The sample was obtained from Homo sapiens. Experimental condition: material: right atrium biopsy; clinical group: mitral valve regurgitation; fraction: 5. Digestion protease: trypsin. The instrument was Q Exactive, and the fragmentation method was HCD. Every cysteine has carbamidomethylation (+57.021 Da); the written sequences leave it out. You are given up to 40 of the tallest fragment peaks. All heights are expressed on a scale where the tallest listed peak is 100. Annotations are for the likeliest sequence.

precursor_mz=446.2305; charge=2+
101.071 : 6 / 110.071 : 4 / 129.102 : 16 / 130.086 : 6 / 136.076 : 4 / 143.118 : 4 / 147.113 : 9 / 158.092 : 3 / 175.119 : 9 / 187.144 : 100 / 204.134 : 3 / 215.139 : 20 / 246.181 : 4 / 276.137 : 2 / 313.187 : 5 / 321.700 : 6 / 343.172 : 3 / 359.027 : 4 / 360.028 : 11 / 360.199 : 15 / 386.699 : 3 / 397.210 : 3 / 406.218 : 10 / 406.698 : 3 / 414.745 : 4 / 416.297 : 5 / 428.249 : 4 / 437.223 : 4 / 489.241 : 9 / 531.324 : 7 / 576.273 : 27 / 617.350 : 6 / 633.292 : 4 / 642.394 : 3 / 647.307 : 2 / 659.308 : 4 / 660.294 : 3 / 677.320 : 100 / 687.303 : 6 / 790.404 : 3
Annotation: [(101.071, "immonium Q"), (158.092, "y1-NH3"), (175.119, "y1"), (187.144, "a2"), (215.139, "b2"), (343.172, "y3-NH3"), (360.199, "y3"), (386.699, "y7-H2O++"), (437.223, "precursor-H2O++"), (489.241, "y4"), (576.273, "y5"), (659.308, "y6-H2O"), (660.294, "y6-NH3"), (677.320, "y6"), (790.404, "y7")]
Interpretation: TLTSEGQR
ID confidence: confident, 99%
Molecular formula: C35H62N12O15 | Monoisotopic mass: 890.4458 Da | Bonds covered: 6 of 7 | From protein: EGF domain-specific O-linked N-acetylglucosamine transferase (EOGT, Q5NDL2) | Species: Homo sapiens | Order not shown by the fragments: G6-Q7